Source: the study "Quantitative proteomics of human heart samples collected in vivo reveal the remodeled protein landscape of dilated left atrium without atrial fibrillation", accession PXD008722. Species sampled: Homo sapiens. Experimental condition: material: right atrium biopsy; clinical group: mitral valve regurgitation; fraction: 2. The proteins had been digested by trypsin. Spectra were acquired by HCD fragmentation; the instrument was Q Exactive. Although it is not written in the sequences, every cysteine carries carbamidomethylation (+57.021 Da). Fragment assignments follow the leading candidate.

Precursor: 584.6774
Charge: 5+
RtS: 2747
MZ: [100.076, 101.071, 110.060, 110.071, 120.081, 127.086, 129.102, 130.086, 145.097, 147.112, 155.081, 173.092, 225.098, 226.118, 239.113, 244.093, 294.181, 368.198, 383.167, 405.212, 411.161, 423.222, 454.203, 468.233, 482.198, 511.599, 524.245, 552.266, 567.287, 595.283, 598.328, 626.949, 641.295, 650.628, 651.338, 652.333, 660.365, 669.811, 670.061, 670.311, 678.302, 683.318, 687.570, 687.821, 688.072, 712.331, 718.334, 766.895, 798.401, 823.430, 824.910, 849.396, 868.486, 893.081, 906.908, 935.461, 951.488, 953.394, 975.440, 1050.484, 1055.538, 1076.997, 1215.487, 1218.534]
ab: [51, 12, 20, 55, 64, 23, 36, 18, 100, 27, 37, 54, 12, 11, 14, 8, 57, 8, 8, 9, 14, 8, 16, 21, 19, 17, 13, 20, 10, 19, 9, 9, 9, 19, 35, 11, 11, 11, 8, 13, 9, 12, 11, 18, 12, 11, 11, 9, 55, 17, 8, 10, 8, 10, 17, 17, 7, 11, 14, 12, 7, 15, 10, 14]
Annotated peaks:
y1 147.11
y2 294.18
y3 423.22
y4 552.27
y5 651.34
y6 798.40
y7 935.46
y7++ 468.23
y8 1050.48
y12++ 766.90
y12+++ 511.60
y18++ 1077.00
y18+++ 718.33
b2 173.09
y1-H2O 129.10
y1-NH3 130.09
y3-H2O 405.21
b2-H2O 155.08
b3-H2O 226.12
a2 145.10
TH internal 239.11
AGD internal 244.09
GDTH internal 411.16
imm H 110.07
imm F 120.08
ID: ATAGDTHLGGEDFDNRLVS(fo)HFVEEFK
Match probability: 40%
Lower-ranked matches: anything else, 60%